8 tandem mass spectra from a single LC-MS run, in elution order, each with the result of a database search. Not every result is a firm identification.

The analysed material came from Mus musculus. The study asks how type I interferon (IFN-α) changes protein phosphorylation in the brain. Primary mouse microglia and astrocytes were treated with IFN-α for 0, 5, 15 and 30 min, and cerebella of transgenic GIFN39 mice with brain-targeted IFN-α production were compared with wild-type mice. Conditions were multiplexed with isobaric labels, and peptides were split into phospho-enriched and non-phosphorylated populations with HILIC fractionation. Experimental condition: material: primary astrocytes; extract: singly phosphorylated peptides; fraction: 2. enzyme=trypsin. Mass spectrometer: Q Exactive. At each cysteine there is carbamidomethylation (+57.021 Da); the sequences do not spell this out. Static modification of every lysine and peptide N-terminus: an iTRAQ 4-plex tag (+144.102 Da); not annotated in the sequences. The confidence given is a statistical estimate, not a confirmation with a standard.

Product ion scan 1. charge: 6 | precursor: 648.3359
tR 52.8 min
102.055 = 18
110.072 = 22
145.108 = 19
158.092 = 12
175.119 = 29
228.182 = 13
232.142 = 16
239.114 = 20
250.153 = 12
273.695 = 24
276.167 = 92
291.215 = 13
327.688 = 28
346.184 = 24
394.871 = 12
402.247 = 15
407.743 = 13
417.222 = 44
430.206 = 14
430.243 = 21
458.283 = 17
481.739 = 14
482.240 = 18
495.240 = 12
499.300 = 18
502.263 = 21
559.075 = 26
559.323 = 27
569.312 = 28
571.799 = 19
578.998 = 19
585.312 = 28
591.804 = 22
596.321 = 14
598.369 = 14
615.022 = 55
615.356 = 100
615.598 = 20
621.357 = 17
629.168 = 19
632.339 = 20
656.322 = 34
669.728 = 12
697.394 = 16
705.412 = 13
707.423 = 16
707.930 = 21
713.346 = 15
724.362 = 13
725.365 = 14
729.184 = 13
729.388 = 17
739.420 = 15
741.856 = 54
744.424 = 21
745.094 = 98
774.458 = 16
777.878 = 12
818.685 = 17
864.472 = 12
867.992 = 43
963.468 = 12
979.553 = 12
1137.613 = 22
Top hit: SNAVS[Phospho]PTRNEENGAPEKPVEKPHEKPETR at M+1 (prob. 0.85) / SNAVS[Phospho]PTRNEEN[Deamidated]GAPEKPVEKPHEKPETR (prob. 0.10)
Share of listed intensity explained: 50%; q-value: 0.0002; Protein match: La-related protein 4 (Larp4, Q8BWW4)
Fragment matches (top candidate):
* 175.119 = y(1)
* 276.167 = y(2)
* 502.263 = y(4)
* 774.458 = y(5)
* 1137.613 = y(8)
* 569.312 = y(8)++
* 705.412 = y(9)++
* 867.992 = y(12)++
* 578.998 = y(12)+++
* 669.728 = y(13)+++
* 745.094 = y(15)+++
* 232.142 = b(1)
* 346.184 = b(2)
* 417.222 = b(3)
* 158.092 = y(1)-NH3
* 585.312 = b(5)-H3PO4
* 591.804 = b(10)-H3PO4++
* 656.322 = b(11)-H3PO4++
* 713.346 = b(12)-H3PO4++
* 741.856 = b(13)-H3PO4++
* 402.247 = EK internal
* 499.300 = PEK internal
* 598.369 = EKPV internal
* 102.055 = E immonium
* 110.072 = H immonium
* 145.108 = tag ion

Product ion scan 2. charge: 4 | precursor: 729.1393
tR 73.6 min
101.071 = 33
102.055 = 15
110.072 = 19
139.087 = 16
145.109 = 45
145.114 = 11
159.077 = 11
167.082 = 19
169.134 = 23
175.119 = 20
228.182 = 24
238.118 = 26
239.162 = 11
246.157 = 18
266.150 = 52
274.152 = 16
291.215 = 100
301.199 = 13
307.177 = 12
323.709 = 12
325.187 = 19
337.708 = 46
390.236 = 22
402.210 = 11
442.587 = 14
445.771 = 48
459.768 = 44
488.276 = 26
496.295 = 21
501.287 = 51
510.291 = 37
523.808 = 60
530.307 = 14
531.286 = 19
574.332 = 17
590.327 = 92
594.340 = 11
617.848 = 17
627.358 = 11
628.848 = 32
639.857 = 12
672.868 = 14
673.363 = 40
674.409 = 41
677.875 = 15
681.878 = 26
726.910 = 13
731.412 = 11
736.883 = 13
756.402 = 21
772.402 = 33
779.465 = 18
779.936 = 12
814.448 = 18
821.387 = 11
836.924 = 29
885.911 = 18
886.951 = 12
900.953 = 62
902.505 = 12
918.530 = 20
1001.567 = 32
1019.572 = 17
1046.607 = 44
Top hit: EQKPFTPAS[Phospho]PVQSTPSKPSDK at M+1 (prob. 0.99)
Share of listed intensity explained: 59%; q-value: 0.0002; Protein match: Calpastatin (Cast, P51125)
Fragment matches:
* 291.215 = y(1)
* 590.327 = y(4)
* 1046.607 = y(7)
* 523.808 = y(7)++
* 574.332 = y(8)++
* 617.848 = y(9)++
* 681.878 = y(10)++
* 731.412 = y(11)++
* 779.936 = y(12)++
* 274.152 = b(1)
* 402.210 = b(2)
* 674.409 = b(3)
* 337.708 = b(3)++
* 918.530 = b(5)
* 459.768 = b(5)++
* 1019.572 = b(6)
* 510.291 = b(6)++
* 594.340 = b(8)++
* 672.868 = y(10)-H2O++
* 673.363 = y(10)-NH3++
* 814.448 = y(13)-H3PO4++
* 1001.567 = b(6)-H2O
* 501.287 = b(6)-H2O++
* 628.848 = b(9)-H3PO4++
* 726.910 = b(11)-H3PO4++
* 246.157 = a(1)
* 325.187 = PVQ internal
* 756.402 = PSKPSD internal
* 101.071 = Q immonium
* 102.055 = E immonium
* 145.109 = tag ion

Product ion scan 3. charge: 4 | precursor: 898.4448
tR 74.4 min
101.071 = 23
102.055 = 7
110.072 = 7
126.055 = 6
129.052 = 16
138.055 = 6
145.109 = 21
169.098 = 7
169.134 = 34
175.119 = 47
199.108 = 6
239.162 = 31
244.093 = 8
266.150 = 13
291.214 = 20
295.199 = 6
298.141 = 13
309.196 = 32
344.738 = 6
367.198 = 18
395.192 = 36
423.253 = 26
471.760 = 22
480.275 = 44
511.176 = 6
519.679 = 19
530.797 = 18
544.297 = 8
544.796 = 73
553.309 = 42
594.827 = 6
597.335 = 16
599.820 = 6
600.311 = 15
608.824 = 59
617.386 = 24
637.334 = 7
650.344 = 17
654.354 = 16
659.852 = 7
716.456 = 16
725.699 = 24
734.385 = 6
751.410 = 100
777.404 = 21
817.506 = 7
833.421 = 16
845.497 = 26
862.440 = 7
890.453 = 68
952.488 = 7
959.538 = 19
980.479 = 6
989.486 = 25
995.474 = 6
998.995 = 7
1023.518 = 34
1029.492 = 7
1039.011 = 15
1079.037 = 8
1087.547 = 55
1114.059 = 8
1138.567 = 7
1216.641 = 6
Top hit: AKEVENEQTPVS[Phospho]EPEEEKGSQPGPPVER at M+2 (prob. 0.60) / AKEVENEQT[Phospho]PVSEPEEEKGSQPGPPVER at M+2 (prob. 0.40)
Protein match: Band 4.1-like protein 2 (Epb41l2, O70318)
Fragment matches (top candidate):
* 175.119 = y(1)
* 597.335 = y(5)
* 654.354 = y(6)
* 751.410 = y(7)
* 1023.518 = y(10)
* 777.404 = y(13)++
* 890.453 = y(15)++
* 617.386 = b(3)
* 309.196 = b(3)++
* 716.456 = b(4)
* 845.497 = b(5)
* 423.253 = b(5)++
* 959.538 = b(6)
* 480.275 = b(6)++
* 544.796 = b(7)++
* 1216.641 = b(8)
* 608.824 = b(8)++
* 637.334 = y(6)-NH3
* 734.385 = y(7)-NH3
* 862.440 = y(8)-NH3
* 833.421 = y(14)-NH3++
* 989.486 = y(17)-H3PO4++
* 1039.011 = y(18)-H3PO4++
* 1087.547 = y(19)-H3PO4++
* 471.760 = b(6)-NH3++
* 599.820 = b(8)-H2O++
* 600.311 = b(8)-NH3++
* 650.344 = b(9)-H2O++
* 817.506 = a(5)
* 199.108 = TP internal
* 244.093 = EN internal
* 101.071 = Q immonium
* 102.055 = E immonium
* 145.109 = tag ion

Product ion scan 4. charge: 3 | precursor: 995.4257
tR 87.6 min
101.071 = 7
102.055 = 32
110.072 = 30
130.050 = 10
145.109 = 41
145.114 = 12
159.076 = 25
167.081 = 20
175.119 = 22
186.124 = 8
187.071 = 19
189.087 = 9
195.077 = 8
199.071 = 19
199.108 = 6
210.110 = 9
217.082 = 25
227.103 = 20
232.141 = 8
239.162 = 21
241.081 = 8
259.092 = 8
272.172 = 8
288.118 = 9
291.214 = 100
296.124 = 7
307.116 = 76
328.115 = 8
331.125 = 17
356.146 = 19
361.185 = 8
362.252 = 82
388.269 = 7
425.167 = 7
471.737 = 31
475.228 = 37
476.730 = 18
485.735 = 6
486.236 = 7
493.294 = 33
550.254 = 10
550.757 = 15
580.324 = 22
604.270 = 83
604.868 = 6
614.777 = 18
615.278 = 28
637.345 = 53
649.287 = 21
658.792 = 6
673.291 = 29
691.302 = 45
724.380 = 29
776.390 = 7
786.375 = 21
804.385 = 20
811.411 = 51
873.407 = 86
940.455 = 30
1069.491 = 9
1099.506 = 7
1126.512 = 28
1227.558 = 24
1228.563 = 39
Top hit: SENESLS[Phospho]PEESENVTGEESSGSMAK at M+2 (prob. 0.75) / SENESLS[Phospho]PEESEN[Deamidated]VTGEESSGSMAK at M+1 (prob. 0.20)
Protein match: Actin-histidine N-methyltransferase (Setd3, Q91WC0)
Fragment matches (top candidate):
* 291.214 = y(1)
* 362.252 = y(2)
* 493.294 = y(3)
* 580.324 = y(4)
* 637.345 = y(5)
* 724.380 = y(6)
* 811.411 = y(7)
* 940.455 = y(8)
* 1069.491 = y(9)
* 1126.512 = y(10)
* 1227.558 = y(11)
* 232.141 = b(1)
* 361.185 = b(2)
* 475.228 = b(3)
* 604.270 = b(4)
* 691.302 = b(5)
* 804.385 = b(6)
* 673.291 = b(5)-H2O
* 786.375 = b(6)-H2O
* 873.407 = b(7)-H3PO4
* 1099.506 = b(9)-H3PO4
* 776.390 = a(6)
* 159.076 = TG internal
* 187.071 = GE internal
* 189.087 = ES-CO internal
* 199.071 = ES-H2O internal
* 199.108 = PE-CO internal
* 217.082 = ES internal
* 227.103 = PE internal
* 241.081 = EE-H2O internal
* 259.092 = EE internal
* 288.118 = TGE internal
* 331.125 = NES internal
* 356.146 = PEE internal
* 102.055 = E immonium
* 145.109 = tag ion
* 1228.563 = y(11) M+1

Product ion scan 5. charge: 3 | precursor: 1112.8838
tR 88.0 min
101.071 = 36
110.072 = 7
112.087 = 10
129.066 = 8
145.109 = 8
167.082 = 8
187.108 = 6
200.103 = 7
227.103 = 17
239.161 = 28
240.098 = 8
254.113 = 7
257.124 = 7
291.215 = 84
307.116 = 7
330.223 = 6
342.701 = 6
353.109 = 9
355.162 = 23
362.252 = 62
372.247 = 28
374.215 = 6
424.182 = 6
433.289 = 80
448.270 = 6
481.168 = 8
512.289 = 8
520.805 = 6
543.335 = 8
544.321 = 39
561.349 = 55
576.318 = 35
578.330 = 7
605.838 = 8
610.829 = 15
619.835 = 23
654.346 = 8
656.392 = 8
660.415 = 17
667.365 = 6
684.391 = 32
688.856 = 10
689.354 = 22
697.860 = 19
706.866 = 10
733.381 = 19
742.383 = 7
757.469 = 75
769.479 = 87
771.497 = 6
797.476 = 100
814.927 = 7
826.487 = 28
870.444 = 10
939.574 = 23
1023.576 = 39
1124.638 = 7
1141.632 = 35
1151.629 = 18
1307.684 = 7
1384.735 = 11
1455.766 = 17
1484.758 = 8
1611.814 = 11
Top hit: ARPSQLPEQSSSAQQNGSVSDIS[Phospho]PVQAAK at M+1 (prob. 0.99)
Share of listed intensity explained: 83%; Protein match: Kinesin-like protein KIF2A (Kif2a, P28740)
Fragment matches:
* 291.215 = y(1)
* 362.252 = y(2)
* 433.289 = y(3)
* 561.349 = y(4)
* 660.415 = y(5)
* 757.469 = y(6)
* 372.247 = b(2)
* 684.391 = b(5)
* 342.701 = b(5)++
* 797.476 = b(6)
* 1023.576 = b(8)
* 512.289 = b(8)++
* 1151.629 = b(9)
* 576.318 = b(9)++
* 619.835 = b(10)++
* 706.866 = b(12)++
* 742.383 = b(13)++
* 1611.814 = b(14)
* 870.444 = b(15)++
* 543.335 = y(4)-H2O
* 544.321 = y(4)-NH3
* 826.487 = y(7)-H3PO4
* 939.574 = y(8)-H3PO4
* 1141.632 = y(10)-H3PO4
* 667.365 = b(5)-NH3
* 610.829 = b(10)-H2O++
* 1307.684 = b(11)-H2O
* 654.346 = b(11)-H2O++
* 697.860 = b(12)-H2O++
* 733.381 = b(13)-H2O++
* 656.392 = a(5)
* 769.479 = a(6)
* 187.108 = SV internal
* 200.103 = AQ internal
* 227.103 = PE internal
* 257.124 = QQ internal
* 355.162 = PEQ internal
* 101.071 = Q immonium
* 112.087 = R-NH3 immonium
* 145.109 = tag ion

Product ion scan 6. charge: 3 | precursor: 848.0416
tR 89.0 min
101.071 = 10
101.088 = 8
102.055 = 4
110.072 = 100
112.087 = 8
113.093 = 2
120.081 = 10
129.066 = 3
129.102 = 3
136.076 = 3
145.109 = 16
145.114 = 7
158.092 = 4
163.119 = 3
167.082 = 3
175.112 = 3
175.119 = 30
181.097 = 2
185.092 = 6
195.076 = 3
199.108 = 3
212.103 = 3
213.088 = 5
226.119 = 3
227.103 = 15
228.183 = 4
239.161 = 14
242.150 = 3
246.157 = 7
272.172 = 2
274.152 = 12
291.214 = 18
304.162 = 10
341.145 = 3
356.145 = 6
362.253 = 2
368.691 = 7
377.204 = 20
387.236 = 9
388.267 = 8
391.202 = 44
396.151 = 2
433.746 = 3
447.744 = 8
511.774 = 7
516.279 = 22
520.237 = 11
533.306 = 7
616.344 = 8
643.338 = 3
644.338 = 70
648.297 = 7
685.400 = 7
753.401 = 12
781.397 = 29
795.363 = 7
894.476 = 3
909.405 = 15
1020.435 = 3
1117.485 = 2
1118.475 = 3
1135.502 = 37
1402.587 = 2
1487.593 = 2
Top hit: ELEQHIQTS[Phospho]DPENFQSEER at M+2 (prob. 0.65) / ELEQHIQT[Phospho]SDPENFQSEER at M+2 (prob. 0.30)
Protein match: Ubiquitin carboxyl-terminal hydrolase 47 (Usp47, Q8BY87)
Fragment matches (top candidate):
* 175.119 = y(1)
* 304.162 = y(2)
* 520.237 = y(4)
* 648.297 = y(5)
* 795.363 = y(6)
* 909.405 = y(7)
* 1135.502 = y(9)
* 274.152 = b(1)
* 387.236 = b(2)
* 516.279 = b(3)
* 644.338 = b(4)
* 781.397 = b(5)
* 391.202 = b(5)++
* 894.476 = b(6)
* 447.744 = b(6)++
* 511.774 = b(7)++
* 158.092 = y(1)-NH3
* 1020.435 = y(8)-H2O
* 1117.485 = y(9)-H2O
* 1118.475 = y(9)-NH3
* 246.157 = a(1)
* 616.344 = a(4)
* 753.401 = a(5)
* 185.092 = DP-CO internal
* 199.108 = PE-CO internal
* 213.088 = DP internal
* 227.103 = PE internal
* 242.150 = IQ internal
* 341.145 = PEN internal
* 101.071 = Q immonium
* 102.055 = E immonium
* 110.072 = H immonium
* 112.087 = R-NH3 immonium
* 120.081 = F immonium
* 145.109 = tag ion

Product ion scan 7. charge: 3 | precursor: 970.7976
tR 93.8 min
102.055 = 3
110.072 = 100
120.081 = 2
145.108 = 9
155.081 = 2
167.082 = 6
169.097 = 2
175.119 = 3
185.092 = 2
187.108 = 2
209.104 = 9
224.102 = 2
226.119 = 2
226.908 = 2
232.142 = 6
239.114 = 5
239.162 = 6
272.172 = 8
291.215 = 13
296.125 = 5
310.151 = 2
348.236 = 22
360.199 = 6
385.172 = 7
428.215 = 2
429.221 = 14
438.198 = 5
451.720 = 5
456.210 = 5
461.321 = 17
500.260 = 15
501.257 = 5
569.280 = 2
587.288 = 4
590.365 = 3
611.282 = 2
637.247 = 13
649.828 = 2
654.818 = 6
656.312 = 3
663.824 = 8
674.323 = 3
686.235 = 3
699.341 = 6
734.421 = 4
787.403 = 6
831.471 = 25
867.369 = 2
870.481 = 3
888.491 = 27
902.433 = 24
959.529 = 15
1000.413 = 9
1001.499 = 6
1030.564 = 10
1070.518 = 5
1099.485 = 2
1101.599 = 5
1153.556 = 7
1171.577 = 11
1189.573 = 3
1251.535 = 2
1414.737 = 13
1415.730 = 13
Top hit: SQS[Phospho]ASSIDVSTHAPSEAAAGPGSELGK at M+1 (prob. 0.90) / SQSAS[Phospho]SIDVSTHAPSEAAAGPGSELGK at M+1 (prob. 0.05)
Share of listed intensity explained: 81%; Protein match: Phosphatidylinositide phosphatase SAC2 (Inpp5f, Q8CDA1)
Fragment matches (top candidate):
* 291.215 = y(1)
* 348.236 = y(2)
* 461.321 = y(3)
* 590.365 = y(4)
* 734.421 = y(6)
* 831.471 = y(7)
* 888.491 = y(8)
* 959.529 = y(9)
* 1030.564 = y(10)
* 1101.599 = y(11)
* 1414.737 = y(14)
* 232.142 = b(1)
* 360.199 = b(2)
* 1000.413 = b(8)
* 1099.485 = b(9)
* 870.481 = y(8)-H2O
* 429.221 = b(3)-H3PO4
* 500.260 = b(4)-H3PO4
* 587.288 = b(5)-H3PO4
* 674.323 = b(6)-H3PO4
* 787.403 = b(7)-H3PO4
* 867.369 = b(7)-H2O
* 902.433 = b(8)-H3PO4
* 1001.499 = b(9)-H3PO4
* 1189.573 = b(11)-H3PO4
* 663.824 = b(12)-H3PO4++
* 699.341 = b(13)-H3PO4++
* 155.081 = GP internal
* 167.082 = PS-H2O internal
* 169.097 = AP internal
* 185.092 = PS internal
* 187.108 = VS internal
* 209.104 = HA internal
* 226.119 = AGP internal
* 239.114 = TH internal
* 310.151 = THA internal
* 385.172 = APSE internal
* 456.210 = PSEAA internal
* 102.055 = E immonium
* 110.072 = H immonium
* 145.108 = tag ion
* 1415.730 = y(14) M+1

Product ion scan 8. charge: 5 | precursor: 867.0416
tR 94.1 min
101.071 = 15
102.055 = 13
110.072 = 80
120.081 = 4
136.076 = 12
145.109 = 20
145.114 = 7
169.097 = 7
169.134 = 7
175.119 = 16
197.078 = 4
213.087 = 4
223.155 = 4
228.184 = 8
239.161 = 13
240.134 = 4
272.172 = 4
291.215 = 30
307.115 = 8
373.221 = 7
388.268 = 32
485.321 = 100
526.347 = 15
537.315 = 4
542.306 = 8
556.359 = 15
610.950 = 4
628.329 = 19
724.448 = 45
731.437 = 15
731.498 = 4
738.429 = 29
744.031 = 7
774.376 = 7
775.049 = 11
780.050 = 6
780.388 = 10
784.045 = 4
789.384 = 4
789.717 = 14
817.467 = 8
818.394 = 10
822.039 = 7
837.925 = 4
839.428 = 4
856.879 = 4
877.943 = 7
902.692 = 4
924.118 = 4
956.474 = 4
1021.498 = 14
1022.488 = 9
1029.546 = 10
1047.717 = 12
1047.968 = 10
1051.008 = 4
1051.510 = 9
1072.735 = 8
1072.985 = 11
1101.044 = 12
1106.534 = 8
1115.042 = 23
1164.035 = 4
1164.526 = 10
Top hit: LSRGS[Phospho]IDREDGSFQGPTGNQHIYQPVGKPDPAAPPK at M+2 (prob. 0.35) / LS[Phospho]RGSIDREDGSFQGPTGNQHIYQPVGKPDPAAPPK at M+2 (prob. 0.35) / LS[Phospho]RGSIDREDGSFQGPTGN[Deamidated]QHIYQPVGKPDPAAPPK at M+1 (prob. 0.10) / LSRGSIDREDGS[Phospho]FQGPTGNQHIYQPVGKPDPAAPPK at M+2 (prob. 0.05)
Protein match: Focal adhesion kinase 1 (Ptk2, P34152)
Fragment matches (top candidate):
* 291.215 = y(1)
* 388.268 = y(2)
* 485.321 = y(3)
* 556.359 = y(4)
* 724.448 = y(6)
* 731.437 = y(12)++
* 1164.035 = b(20)++
* 822.039 = b(21)+++
* 628.329 = b(10)-H3PO4++
* 837.925 = b(14)-H3PO4++
* 1051.008 = b(19)-H3PO4++
* 1115.042 = b(20)-H3PO4++
* 169.097 = PA internal
* 213.087 = PD internal
* 240.134 = PAA internal
* 526.347 = PVGK internal
* 542.306 = GKPD internal
* 738.429 = PVGKPD internal
* 101.071 = Q immonium
* 102.055 = E immonium
* 110.072 = H immonium
* 120.081 = F immonium
* 136.076 = Y immonium
* 145.109 = tag ion
* 1051.510 = b(19)-H3PO4++ M+1